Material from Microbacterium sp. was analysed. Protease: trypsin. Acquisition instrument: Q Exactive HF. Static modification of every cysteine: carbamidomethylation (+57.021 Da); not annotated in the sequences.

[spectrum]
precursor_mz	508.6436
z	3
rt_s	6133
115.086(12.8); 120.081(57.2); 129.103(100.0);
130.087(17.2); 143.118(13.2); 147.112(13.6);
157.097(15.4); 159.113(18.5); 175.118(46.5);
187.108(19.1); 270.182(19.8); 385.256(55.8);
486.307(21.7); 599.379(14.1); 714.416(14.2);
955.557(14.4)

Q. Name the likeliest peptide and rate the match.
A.
  GVLLSVAGIDLTPIR, probability 99%

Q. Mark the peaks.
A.
a2: 129.103
y3: 385.256
y1: 175.118
y4: 486.307
b3: 270.182
internal SV: 187.108
internal SV-CO: 159.113
b2: 157.097
y9: 955.557
y6: 714.416